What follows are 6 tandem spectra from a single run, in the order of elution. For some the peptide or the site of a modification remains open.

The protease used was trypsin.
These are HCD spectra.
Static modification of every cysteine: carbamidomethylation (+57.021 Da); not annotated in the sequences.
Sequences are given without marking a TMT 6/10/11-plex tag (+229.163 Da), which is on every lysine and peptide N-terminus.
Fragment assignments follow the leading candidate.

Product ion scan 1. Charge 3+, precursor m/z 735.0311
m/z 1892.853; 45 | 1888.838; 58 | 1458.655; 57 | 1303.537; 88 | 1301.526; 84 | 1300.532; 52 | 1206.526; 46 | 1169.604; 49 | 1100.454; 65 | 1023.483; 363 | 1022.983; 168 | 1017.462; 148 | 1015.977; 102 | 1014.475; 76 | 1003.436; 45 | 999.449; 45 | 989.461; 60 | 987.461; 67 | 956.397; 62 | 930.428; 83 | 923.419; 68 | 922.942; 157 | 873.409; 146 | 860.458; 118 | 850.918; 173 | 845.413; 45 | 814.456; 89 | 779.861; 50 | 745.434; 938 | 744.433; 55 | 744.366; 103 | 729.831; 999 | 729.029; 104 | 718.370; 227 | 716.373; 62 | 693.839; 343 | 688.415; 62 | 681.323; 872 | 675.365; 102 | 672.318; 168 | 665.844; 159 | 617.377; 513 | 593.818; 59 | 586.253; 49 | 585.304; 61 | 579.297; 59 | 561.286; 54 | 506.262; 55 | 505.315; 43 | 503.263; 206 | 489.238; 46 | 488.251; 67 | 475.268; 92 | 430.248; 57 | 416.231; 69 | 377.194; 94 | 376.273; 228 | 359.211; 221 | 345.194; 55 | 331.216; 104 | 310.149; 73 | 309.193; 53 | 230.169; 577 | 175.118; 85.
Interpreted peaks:
376.273 y1+
617.377 y4+
309.193 y4++
688.415 y5+
745.434 y6+
860.458 y7+
593.818 y10++
665.844 y12++
850.918 y16++
922.942 y18++
359.211 b1+
416.231 b2+
503.263 b3+
744.366 b6+
873.409 b7+
930.428 b8+
1017.462 b9+
672.318 b12++
1458.655 b13+
729.831 b13++
1169.604 y10-NH3+
585.304 y10-NH3++
999.449 b9-H2O+
331.216 a1+
475.268 a3+
716.373 a6+
845.413 a7+
989.461 a9+
729.029 parent-H2O+++
230.169 intact tag
Assignment: EGSP[+15.9949]GAEGSP[+15.9949]GRDGAP[+15.9949]GAK [70%]

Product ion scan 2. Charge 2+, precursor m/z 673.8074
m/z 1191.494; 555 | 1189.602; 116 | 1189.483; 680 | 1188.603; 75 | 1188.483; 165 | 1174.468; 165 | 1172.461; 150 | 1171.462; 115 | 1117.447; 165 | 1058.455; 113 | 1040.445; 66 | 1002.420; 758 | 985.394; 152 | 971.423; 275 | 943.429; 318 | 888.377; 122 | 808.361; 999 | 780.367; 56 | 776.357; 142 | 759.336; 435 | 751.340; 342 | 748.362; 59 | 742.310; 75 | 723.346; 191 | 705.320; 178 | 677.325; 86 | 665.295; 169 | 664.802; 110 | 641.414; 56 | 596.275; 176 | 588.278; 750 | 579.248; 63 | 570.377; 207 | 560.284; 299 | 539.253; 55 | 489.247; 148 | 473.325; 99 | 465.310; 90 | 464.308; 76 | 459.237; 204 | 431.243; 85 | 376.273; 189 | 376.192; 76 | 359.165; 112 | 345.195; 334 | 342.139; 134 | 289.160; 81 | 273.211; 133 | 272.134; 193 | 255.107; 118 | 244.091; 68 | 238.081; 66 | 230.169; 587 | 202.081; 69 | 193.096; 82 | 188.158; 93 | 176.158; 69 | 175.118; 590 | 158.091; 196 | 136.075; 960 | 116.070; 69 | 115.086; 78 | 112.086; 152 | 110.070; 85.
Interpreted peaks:
175.118 y1+
289.160 y2+
376.192 y3+
539.253 y4+
596.275 y5+
759.336 y6+
888.377 y7+
1002.420 y8+
345.195 b1+
459.237 b2+
588.278 b3+
751.340 b4+
808.361 b5+
971.423 b6+
1058.455 b7+
158.091 y1-NH3+
272.134 y2-NH3+
359.165 y3-NH3+
579.248 y5-NH3+
742.310 y6-NH3+
985.394 y8-NH3+
1040.445 b7-H2O+
431.243 a2+
560.284 a3+
723.346 a4+
780.367 a5+
943.429 a6+
664.802 parent-H2O++
665.295 parent-NH3++
202.081 int. SN
244.091 int. NE
112.086 imm R-NH3
136.075 imm Y
230.169 intact tag
Assignment: DNEYGYSNR [99%]

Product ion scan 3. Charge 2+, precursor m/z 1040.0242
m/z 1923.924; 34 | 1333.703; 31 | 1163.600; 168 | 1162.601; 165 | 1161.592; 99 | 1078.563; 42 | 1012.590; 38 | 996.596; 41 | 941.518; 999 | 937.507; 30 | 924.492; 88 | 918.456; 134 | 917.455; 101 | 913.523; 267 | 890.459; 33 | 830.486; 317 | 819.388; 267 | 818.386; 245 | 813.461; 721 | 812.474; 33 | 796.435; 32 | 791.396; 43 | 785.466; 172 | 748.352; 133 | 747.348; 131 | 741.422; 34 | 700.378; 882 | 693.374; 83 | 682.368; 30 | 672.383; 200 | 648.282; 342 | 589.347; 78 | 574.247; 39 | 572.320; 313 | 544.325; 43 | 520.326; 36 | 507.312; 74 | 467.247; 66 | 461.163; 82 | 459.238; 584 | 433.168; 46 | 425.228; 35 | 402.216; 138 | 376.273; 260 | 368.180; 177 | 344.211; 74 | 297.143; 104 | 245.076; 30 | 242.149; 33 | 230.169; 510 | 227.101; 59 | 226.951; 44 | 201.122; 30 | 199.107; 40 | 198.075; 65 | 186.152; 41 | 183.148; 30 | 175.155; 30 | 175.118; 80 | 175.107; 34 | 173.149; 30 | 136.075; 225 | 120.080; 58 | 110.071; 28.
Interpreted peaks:
376.273 y1+
507.312 y2+
693.374 y4+
1161.592 y8+
402.216 b2+
648.282 b4+
747.348 b5+
818.386 b6+
917.455 b7+
230.169 intact tag
748.352 b5+ 13C
819.388 b6+ 13C
918.456 b7+ 13C
1162.601 y8+ 13C
1163.600 y8+ 13C2
Assignment: GDMDVAVPEIEGEMK at M+1 [99%]

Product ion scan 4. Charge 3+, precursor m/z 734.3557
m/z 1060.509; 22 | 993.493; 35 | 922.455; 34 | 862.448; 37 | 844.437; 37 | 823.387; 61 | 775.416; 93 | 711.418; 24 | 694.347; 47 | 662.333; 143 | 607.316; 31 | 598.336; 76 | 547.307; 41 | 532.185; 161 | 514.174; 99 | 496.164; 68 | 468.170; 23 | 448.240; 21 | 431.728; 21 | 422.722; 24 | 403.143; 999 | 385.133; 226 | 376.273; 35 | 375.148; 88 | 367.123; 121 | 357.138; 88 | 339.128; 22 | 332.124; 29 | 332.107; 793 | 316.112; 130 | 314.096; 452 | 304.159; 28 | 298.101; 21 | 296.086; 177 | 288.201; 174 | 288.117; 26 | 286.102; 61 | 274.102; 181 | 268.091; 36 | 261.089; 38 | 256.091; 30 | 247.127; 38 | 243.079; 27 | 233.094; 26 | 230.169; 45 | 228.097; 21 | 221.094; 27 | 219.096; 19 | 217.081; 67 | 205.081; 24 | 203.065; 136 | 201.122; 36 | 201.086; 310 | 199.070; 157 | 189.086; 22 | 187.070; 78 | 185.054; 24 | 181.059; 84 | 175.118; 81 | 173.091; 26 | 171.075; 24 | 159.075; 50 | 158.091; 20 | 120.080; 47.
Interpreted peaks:
175.118 y1+
288.201 y2+
607.316 y5+
304.159 y5++
694.347 y6+
823.387 y7+
922.455 y8+
993.493 y9+
448.240 b2+
547.307 b3+
662.333 b4+
775.416 b5+
862.448 b6+
158.091 y1-NH3+
598.336 b4-CH4SO+
711.418 b5-CH4SO+
844.437 b6-H2O+
1060.509 b8-H2O+
120.080 imm F
230.169 intact tag
Assignment: M[+15.9949]AVDISESEAVESGFDIR at M+1 [99%]

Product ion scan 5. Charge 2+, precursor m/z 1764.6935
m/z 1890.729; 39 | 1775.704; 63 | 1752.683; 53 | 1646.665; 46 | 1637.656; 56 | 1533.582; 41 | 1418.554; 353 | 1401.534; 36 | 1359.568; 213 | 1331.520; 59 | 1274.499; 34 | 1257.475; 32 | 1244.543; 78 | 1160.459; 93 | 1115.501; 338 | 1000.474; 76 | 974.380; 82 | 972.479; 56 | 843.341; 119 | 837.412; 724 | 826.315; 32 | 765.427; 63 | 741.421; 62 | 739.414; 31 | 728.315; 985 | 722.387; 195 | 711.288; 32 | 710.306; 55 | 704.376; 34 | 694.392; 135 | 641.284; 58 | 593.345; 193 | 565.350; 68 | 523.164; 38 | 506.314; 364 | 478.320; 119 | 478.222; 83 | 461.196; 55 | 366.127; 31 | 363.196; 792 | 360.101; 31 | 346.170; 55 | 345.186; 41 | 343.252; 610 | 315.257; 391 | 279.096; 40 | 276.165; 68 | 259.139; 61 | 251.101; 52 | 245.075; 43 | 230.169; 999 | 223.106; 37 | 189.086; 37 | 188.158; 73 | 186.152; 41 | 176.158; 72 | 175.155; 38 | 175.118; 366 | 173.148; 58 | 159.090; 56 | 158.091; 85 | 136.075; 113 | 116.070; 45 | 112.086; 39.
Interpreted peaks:
175.118 y1+
276.165 y2+
363.196 y3+
478.222 y4+
641.284 y5+
728.315 y6+
843.341 y7+
974.380 y8+
1160.459 y9+
1274.499 y10+
1331.520 y11+
1418.554 y12+
1533.582 y13+
1646.665 y14+
1775.704 y15+
1890.729 y16+
343.252 b1+
506.314 b2+
593.345 b3+
722.387 b4+
837.412 b5+
1000.474 b6+
1115.501 b7+
1244.543 b8+
1359.568 b9+
1637.656 b11+
1752.683 b12+
158.091 y1-NH3+
259.139 y2-NH3+
345.186 y3-H2O+
346.170 y3-NH3+
461.196 y4-NH3+
710.306 y6-H2O+
711.288 y6-NH3+
826.315 y7-NH3+
1257.475 y10-NH3+
1401.534 y12-NH3+
704.376 b4-H2O+
315.257 a1+
478.320 a2+
565.350 a3+
694.392 a4+
972.479 a6+
189.086 int. ST
223.106 int. YS-CO
245.075 int. ED
251.101 int. YS
279.096 int. DY
360.101 int. DED
366.127 int. DSY
523.164 int. EDYD
112.086 imm R-NH3
136.075 imm Y
159.090 imm W
230.169 intact tag
Assignment: LYSEDYDEDYDDELDSGNWMDSYDSTR at M+1 [99%]

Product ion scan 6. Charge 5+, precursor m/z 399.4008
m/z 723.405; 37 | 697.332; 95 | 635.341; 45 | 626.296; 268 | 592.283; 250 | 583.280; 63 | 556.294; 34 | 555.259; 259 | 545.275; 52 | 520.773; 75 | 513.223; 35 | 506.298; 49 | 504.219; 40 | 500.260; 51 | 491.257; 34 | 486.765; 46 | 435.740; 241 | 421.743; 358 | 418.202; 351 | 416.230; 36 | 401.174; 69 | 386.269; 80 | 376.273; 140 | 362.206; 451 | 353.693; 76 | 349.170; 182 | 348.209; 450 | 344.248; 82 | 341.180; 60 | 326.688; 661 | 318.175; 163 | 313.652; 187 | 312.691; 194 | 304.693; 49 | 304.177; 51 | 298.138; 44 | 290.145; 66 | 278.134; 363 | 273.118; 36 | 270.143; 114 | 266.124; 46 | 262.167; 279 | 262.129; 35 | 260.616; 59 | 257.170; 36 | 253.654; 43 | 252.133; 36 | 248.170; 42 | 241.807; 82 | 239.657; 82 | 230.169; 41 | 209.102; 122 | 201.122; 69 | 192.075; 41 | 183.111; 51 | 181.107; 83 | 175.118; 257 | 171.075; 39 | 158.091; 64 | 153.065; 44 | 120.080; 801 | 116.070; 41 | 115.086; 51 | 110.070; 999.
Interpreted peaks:
175.118 y1+
290.145 y2+
418.202 y3+
555.259 y4+
278.134 y4++
626.296 y5+
313.652 y5++
697.332 y6+
349.170 y6++
386.269 b1+
262.167 b2++
326.688 b3++
723.405 b4+
362.206 b4++
241.807 b4+++
435.740 b5++
500.260 b6++
592.283 b8++
158.091 y1-NH3+
273.118 y2-NH3+
401.174 y3-NH3+
506.298 b2-NH3+
253.654 b2-NH3++
635.341 b3-NH3+
318.175 b3-NH3++
353.693 b4-NH3++
491.257 b6-H2O++
583.280 b8-H2O++
181.107 int. AH-CO
209.102 int. AH
266.124 int. HQ
298.138 int. S[-18.0106]DL
110.070 imm H
120.080 imm F
230.169 intact tag
Assignment: RHEAFES[-18.0106]DLAAHQDR [50%] or RHEAFESD[-18.0106]LAAHQDR [20%] or RHEAFE[-18.0106]SDLAAHQDR [20%]